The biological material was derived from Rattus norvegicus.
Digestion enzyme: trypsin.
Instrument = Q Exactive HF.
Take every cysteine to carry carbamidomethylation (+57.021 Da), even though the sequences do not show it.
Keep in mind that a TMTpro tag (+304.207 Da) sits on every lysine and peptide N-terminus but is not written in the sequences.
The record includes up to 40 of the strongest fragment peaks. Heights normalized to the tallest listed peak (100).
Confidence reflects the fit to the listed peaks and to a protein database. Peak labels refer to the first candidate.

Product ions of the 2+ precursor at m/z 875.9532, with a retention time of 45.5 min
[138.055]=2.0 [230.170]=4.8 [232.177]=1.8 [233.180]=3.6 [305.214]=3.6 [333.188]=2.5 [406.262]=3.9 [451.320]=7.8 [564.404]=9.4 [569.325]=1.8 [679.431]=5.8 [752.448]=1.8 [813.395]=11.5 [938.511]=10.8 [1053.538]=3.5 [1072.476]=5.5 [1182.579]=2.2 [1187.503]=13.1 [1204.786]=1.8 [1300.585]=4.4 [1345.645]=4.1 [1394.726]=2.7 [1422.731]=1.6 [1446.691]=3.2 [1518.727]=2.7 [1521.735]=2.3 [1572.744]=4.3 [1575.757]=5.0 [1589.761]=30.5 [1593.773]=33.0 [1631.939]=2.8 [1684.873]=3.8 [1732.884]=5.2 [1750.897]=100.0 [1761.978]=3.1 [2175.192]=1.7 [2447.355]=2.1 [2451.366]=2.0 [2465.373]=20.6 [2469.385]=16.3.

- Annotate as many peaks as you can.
  451.320,y1 +K
564.404,y2 +L
679.431,y3 +D
938.511,y6 +GSD
1053.538,y7 +D
1182.579,y8 +E
1345.645,y9 +Y
406.262,b1 +T
569.325,b2 +Y
813.395,b4 +ED
1072.476,b7 +GSD
1187.503,b8 +D
1300.585,b9 +L
1750.897,precursor
305.214,whole tag

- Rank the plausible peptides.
  TYEDGSDDLK [99%]

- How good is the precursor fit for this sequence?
  Expected m/z 875.9532; deviation 0.0 ppm.